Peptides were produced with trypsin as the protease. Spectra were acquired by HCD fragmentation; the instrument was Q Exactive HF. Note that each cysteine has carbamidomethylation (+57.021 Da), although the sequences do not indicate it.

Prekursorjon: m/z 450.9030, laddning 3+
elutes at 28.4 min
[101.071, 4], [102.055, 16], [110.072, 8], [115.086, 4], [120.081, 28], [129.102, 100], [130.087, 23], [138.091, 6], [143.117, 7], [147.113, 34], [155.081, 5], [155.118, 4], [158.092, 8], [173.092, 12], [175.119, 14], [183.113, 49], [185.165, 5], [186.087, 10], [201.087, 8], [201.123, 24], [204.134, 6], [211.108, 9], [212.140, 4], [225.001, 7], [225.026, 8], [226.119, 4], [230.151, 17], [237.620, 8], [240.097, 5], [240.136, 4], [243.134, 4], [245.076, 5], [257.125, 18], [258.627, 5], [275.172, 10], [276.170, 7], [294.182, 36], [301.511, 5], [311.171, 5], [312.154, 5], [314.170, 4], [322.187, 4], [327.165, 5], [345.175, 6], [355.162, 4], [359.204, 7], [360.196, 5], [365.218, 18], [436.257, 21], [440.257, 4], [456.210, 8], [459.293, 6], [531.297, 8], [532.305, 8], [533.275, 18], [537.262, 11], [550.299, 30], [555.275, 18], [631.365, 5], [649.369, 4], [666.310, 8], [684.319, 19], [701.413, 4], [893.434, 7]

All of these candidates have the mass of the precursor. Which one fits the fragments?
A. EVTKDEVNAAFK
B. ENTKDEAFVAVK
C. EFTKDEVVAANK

Option A.

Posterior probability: 99%
Fragment matches: 102.055 (a1), 120.081 (F immonium), 129.102 (y1-H2O), 130.087 (y1-NH3), 147.113 (y1), 158.092 (internal NA-CO), 183.113 (y3(2+)), 186.087 (internal NA), 201.123 (a2), 211.108 (b2-H2O), 212.140 (internal TK-H2O), 230.151 (internal TK), 245.076 (internal DE), 257.125 (internal NAA), 276.170 (y2-H2O), 294.182 (y2), 312.154 (b3-H2O), 327.165 (internal TKD-H2O), 345.175 (internal TKD), 365.218 (y3), 436.257 (y4), 533.275 (y5-NH3), 550.299 (y5), 555.275 (b5-H2O), 649.369 (y6), 684.319 (b6-H2O), 893.434 (y8)